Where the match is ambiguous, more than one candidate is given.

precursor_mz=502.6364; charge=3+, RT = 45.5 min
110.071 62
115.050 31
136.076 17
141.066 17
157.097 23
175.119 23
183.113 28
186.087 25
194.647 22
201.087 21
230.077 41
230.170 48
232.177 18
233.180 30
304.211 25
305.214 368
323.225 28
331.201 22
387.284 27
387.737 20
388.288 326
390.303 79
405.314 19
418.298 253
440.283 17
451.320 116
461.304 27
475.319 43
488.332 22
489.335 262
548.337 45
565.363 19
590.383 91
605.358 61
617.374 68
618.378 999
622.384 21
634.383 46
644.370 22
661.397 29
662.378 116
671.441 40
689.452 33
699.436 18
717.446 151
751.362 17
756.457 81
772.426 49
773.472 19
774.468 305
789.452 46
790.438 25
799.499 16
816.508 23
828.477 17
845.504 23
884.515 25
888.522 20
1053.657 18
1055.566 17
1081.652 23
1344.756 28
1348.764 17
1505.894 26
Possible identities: no peptide assigned
Observed mass: 1504.887 Da

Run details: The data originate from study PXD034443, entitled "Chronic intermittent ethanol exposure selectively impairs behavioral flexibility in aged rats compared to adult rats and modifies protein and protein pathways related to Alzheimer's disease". This one is from Rattus norvegicus. The sample: material: hippocampus; time: aged (70 weeks old at start); tmt mix: ethanol gavage and water gavage rats; fraction: 17. The protein sample was treated with trypsin for digestion. Data were collected on Q Exactive HF.